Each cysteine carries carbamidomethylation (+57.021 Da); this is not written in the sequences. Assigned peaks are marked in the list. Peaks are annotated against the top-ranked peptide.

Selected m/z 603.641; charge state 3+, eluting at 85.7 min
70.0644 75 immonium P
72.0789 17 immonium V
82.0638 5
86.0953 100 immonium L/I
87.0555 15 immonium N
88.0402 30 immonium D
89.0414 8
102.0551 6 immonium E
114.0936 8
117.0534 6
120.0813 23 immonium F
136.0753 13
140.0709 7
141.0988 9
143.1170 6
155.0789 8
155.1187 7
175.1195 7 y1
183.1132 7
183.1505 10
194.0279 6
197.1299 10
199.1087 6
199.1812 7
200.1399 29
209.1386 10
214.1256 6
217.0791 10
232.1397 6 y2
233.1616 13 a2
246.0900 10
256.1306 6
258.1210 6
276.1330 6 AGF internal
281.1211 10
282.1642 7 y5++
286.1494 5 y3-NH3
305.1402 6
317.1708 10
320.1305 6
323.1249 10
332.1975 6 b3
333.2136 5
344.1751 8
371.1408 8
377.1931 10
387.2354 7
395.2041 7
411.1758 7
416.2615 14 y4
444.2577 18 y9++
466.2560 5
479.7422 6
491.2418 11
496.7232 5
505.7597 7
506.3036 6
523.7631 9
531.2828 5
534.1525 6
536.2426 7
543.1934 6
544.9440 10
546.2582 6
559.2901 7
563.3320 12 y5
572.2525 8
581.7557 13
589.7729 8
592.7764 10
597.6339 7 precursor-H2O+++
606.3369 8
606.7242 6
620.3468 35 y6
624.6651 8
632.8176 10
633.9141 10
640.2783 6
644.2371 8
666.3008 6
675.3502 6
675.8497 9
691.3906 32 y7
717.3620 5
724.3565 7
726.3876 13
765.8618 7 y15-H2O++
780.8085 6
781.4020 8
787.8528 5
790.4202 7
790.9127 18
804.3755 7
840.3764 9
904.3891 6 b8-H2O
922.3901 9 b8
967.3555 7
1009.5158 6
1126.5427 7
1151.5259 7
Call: FIAENMDTPVAGFIAGR [0.99]
Modifications: none; Chemical formula: C81H125N21O24S; Calculated monoisotopic mass: 1807.8927 Da; Intensity explained: 43%; Backbone bonds with an ion: 8 of 16; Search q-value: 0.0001; Protein match: Succinate--CoA ligase [ADP-forming] subunit alpha (sucD, I3R7E4); Position in protein: 221-237; Species: Haloferax mediterranei; Observed mass: 1807.901 Da; Order taken from the database: F1-A3, E4-T8, P9-V10, I14-A15

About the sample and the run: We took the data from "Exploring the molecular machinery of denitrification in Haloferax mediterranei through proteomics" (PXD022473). Taxon: Haloferax mediterranei ATCC 33500. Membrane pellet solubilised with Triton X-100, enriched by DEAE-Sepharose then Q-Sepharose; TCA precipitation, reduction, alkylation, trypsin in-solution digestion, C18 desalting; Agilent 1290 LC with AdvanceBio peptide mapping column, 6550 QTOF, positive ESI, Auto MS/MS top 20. Cleaved with trypsin. Peptide fragmentation: CID.